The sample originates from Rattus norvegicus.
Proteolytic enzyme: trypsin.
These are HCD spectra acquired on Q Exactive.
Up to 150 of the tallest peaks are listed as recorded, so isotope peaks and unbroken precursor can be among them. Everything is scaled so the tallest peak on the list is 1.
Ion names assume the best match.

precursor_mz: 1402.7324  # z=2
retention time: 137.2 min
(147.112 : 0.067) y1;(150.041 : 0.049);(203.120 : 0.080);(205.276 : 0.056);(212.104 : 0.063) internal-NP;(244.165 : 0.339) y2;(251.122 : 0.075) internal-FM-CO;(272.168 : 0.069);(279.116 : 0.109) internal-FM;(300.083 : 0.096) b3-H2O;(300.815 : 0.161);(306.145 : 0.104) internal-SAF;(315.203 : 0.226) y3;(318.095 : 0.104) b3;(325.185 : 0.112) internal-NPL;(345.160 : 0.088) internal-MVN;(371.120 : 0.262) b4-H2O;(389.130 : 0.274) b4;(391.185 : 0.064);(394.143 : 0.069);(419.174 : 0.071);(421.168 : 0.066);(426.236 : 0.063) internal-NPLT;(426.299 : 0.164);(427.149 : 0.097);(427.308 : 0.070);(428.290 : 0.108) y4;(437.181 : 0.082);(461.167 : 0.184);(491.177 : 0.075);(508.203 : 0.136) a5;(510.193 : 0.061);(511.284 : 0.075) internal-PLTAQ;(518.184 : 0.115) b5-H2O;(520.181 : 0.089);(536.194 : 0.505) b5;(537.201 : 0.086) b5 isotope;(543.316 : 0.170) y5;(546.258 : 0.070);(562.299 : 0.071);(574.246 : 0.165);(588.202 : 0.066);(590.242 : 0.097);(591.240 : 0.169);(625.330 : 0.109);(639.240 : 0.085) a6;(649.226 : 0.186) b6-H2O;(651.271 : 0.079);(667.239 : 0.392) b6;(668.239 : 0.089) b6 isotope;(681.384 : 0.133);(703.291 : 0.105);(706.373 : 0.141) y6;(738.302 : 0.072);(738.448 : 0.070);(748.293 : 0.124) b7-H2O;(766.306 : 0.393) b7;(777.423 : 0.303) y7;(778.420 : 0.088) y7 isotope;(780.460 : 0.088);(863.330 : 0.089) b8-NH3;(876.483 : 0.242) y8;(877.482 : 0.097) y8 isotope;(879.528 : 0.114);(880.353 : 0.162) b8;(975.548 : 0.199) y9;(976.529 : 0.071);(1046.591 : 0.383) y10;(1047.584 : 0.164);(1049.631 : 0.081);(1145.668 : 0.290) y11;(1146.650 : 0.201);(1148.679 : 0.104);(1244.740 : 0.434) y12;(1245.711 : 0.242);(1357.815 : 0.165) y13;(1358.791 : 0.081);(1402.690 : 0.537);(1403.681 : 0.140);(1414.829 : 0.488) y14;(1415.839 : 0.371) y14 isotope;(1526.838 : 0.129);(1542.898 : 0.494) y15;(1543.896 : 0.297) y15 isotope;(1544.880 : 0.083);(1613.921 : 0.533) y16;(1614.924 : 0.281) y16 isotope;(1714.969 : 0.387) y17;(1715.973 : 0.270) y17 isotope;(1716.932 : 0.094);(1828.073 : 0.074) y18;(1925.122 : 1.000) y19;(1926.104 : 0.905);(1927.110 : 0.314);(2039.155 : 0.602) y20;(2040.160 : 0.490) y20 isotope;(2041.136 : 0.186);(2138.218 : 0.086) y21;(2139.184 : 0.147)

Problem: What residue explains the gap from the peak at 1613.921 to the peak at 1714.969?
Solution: Between the peaks lies a gap of 101.048, matching threonine (T), for which the residue mass is 101.048.

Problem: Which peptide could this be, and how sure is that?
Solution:
#1 DDSAFMVNPLTAQGIVVAVVAYDIAPK (firm, 99%)

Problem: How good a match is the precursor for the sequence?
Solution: Theoretical m/z = 1402.7306, thus error = +1.3 ppm.

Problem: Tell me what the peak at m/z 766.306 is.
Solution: The ion b7 gives the peak at m/z 766.306; it corresponds to the first 7 residues (DDSAFMV), charge 1+.

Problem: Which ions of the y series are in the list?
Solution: y1, y2, y3, y4, y5, y6, y7, y8, y9, y10, y11, y12, y13, y14, y15, y16, y17, y18, y19, y20 and y21.